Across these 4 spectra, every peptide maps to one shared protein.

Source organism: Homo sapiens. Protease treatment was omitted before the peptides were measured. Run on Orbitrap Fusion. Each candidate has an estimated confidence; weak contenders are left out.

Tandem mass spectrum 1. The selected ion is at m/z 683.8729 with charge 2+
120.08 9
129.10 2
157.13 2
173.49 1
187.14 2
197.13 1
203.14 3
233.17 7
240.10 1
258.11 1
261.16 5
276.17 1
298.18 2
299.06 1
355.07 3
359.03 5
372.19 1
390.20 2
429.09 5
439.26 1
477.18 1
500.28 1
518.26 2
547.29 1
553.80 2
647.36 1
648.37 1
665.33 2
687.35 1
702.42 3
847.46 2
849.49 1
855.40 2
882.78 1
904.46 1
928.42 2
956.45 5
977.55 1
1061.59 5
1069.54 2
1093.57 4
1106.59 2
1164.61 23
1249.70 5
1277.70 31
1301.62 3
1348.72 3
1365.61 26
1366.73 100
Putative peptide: FLEQFKTAQALA, 99%
Marked peaks: 203.14 y2; 702.42 y7; 849.49 y8; 977.55 y9; 1106.59 y10; 553.80 y10++; 261.16 b2; 390.20 b3; 518.26 b4; 665.33 b5; 1093.57 b9; 547.29 b9++; 1164.61 b10; 1277.70 b11; 372.19 b3-H2O; 233.17 a2; 1249.70 a11; 1366.73 prec; 120.08 immonium F

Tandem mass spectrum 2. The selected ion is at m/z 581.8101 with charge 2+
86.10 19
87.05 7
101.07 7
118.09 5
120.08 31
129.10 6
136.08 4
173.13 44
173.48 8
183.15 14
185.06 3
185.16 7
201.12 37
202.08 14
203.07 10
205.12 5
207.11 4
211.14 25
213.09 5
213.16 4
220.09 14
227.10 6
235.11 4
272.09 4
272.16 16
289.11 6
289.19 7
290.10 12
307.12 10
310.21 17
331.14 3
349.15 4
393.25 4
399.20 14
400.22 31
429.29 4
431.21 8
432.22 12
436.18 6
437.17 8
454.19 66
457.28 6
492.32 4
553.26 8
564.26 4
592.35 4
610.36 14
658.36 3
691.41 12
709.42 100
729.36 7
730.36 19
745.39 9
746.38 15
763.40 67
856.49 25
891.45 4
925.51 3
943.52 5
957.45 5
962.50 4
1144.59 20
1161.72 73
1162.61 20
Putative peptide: SLAQPLVFSNS, 99%
Marked peaks: 220.09 y2; 307.12 y3; 454.19 y4; 553.26 y5; 763.40 y7; 891.45 y8; 962.50 y9; 201.12 b2; 272.16 b3; 400.22 b4; 610.36 b6; 709.42 b7; 856.49 b8; 943.52 b9; 202.08 y2-H2O; 203.07 y2-NH3; 289.11 y3-H2O; 290.10 y3-NH3; 436.18 y4-H2O; 437.17 y4-NH3; 745.39 y7-H2O; 746.38 y7-NH3; 592.35 b6-H2O; 691.41 b7-H2O; 925.51 b9-H2O; 173.13 a2; 1162.61 prec; 183.15 internal-PL-CO; 185.16 internal-LV-CO; 207.11 internal-FS-CO; 211.14 internal-PL; 213.16 internal-LV; 235.11 internal-FS; 310.21 internal-PLV; 331.14 internal-FSN-H2O; 349.15 internal-FSN; 457.28 internal-PLVF; 658.36 internal-PLVFSN; 86.10 immonium L/I; 87.05 immonium N; 101.07 immonium Q; 120.08 immonium F

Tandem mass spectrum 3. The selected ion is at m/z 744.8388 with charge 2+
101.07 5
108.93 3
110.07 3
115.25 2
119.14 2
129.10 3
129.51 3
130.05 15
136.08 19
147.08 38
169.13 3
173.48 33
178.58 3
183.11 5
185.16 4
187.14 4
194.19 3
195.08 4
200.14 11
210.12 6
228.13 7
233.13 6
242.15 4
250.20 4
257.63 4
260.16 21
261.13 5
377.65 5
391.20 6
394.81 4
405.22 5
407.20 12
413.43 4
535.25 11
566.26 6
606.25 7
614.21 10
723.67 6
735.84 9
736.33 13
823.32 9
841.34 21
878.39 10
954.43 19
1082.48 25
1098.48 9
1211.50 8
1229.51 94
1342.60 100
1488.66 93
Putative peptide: QVYGYDDLQM(ox)LQ, 99%
Marked peaks: 147.08 y1; 260.16 y2; 407.20 y3; 535.25 y4; 878.39 y7; 1098.48 y9; 228.13 b2; 391.20 b3; 841.34 b7; 954.43 b8; 1082.48 b9; 1229.51 b10; 1342.60 b11; 130.05 y1-NH3; 242.15 y2-H2O; 210.12 b2-H2O; 823.32 b7-H2O; 1211.50 b10-H2O; 101.07 a1; 200.14 a2; 735.84 prec-H2O++; 736.33 prec-NH3++; 1488.66 prec; 233.13 internal-M(ox)L-CO; 261.13 internal-M(ox)L; 136.08 immonium Y

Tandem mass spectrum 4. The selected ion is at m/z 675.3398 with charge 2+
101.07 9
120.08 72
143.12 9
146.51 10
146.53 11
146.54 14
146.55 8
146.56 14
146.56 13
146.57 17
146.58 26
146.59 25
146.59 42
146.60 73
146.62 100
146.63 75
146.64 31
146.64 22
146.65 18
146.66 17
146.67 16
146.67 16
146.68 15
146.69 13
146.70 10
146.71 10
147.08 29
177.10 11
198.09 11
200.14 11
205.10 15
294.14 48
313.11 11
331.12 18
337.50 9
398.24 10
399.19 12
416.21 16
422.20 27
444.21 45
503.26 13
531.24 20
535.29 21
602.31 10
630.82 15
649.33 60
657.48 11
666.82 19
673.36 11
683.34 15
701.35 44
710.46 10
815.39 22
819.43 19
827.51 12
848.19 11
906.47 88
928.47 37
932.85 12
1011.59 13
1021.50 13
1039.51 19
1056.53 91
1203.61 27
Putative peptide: GSADISGLNLQFGA, 99%
Marked peaks: 147.08 y2; 294.14 y3; 422.20 y4; 535.29 y5; 649.33 y6; 819.43 y8; 906.47 y9; 331.12 b4; 444.21 b5; 531.24 b6; 701.35 b8; 815.39 b9; 928.47 b10; 1056.53 b11; 1203.61 b12; 198.09 b3-H2O; 313.11 b4-H2O; 683.34 b8-H2O; 1039.51 b11-NH3; 416.21 a5; 673.36 a8; 666.82 prec-NH3++; 177.10 internal-FG-CO; 205.10 internal-FG; 398.24 internal-GLNL; 101.07 immonium Q; 120.08 immonium F

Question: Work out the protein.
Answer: Ubiquitin-associated protein 2-like (UBAP2L, Q14157).

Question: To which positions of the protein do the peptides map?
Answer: SLAQPLVFSNS (309-319), FLEQFKTAQALA (362-373), GSADISGLNLQFGA (507-520), QVYGYDDLQMLQ (816-827).

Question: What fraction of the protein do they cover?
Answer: Of 1087 residues, they cover 49 (5%).